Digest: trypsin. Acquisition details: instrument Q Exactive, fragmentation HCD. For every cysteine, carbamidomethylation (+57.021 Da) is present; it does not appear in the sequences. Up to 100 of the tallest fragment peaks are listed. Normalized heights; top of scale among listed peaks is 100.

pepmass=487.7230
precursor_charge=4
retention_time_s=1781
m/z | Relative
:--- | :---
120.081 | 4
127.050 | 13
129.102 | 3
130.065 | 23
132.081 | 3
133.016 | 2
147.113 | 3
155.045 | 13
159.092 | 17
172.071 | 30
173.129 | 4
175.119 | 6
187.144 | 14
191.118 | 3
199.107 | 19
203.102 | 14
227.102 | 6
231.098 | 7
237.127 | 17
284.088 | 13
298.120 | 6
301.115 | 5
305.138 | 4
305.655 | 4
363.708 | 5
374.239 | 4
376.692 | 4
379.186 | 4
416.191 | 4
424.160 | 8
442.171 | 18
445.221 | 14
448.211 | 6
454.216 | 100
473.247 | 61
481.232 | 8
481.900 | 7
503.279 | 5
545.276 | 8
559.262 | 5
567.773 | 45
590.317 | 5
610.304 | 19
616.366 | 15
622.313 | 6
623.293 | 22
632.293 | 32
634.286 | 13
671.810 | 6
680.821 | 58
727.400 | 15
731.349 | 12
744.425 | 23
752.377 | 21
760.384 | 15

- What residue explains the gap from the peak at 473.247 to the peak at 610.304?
  A difference of 137.057 is observed; it matches histidine (H), residue mass 137.059.

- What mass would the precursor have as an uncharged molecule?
  Evaluating 4 × (m/z − 1.00728) gives 1946.863 Da.

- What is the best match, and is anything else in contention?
  GNEWTPESGTHAAHPNSR [almost certain, 99%]

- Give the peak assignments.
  {"175.119": "y1", "473.247": "y4", "237.127": "y4²⁺", "610.304": "y5", "305.655": "y5²⁺", "752.377": "y7", "376.692": "y7²⁺", "445.221": "y8²⁺", "567.773": "y11²⁺", "632.293": "y12²⁺", "680.821": "y13²⁺", "454.216": "y13³⁺", "731.349": "y14²⁺", "172.071": "b2", "301.115": "b3", "559.262": "y11-NH3²⁺", "623.293": "y12-H2O²⁺", "671.810": "y13-H2O²⁺", "155.045": "b2-NH3", "284.088": "b3-NH3", "199.107": "internal TP", "227.102": "internal PE", "159.092": "W immonium"}

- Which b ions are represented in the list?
  b2 and b3.